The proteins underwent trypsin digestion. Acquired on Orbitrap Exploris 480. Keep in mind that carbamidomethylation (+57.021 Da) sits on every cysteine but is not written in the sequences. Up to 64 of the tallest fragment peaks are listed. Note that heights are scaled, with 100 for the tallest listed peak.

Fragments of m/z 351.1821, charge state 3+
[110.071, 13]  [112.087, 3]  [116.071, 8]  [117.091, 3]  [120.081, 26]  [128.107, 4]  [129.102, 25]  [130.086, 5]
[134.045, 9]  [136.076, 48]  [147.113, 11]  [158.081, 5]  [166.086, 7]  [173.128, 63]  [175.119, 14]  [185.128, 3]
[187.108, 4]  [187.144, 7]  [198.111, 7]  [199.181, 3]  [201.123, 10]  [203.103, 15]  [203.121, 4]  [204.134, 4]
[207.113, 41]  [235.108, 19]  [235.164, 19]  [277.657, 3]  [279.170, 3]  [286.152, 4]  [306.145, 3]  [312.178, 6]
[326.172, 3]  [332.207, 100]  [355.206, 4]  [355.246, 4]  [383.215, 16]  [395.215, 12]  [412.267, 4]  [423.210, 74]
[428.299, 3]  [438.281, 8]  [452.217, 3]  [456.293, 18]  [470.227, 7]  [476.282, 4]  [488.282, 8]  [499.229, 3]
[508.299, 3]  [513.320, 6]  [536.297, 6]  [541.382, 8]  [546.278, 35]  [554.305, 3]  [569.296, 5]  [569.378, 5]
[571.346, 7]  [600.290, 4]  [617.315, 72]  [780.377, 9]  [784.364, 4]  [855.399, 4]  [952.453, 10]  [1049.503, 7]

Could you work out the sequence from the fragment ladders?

The neutral mass is 1050.524 Da for the 3+ precursor at m/z 351.1821.

y ladder, starting at 19.018 for water plus a proton, read from the C-terminus:
y1 175.119: +156.101 = R
y2 312.178: +137.059 = H
y3 383.215: +71.037 = A
y4 546.278: +163.063 = Y
y5 617.315: +71.037 = A
y6 780.377: +163.062 = Y
Last y -> MH+ (whole peptide): 271.15 = a stretch of undetermined residues

Reading, N- to C-terminus: {271.15}YAYAHR (unresolved stretches are given as masses).

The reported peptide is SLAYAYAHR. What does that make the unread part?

271.15 = SLA (calculated 271.153)
The peptide's calculated mass is 1050.525 Da.

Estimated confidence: 99%
Labelled peaks:
m/z 110.071: immonium H
m/z 112.087: immonium R-NH3
m/z 136.076: immonium Y
m/z 173.128: a2
m/z 175.119: y1
m/z 201.123: b2
m/z 306.145: internal AYA
m/z 312.178: y2
m/z 383.215: y3
m/z 546.278: y4
m/z 600.290: y5-NH3
m/z 617.315: y5
m/z 780.377: y6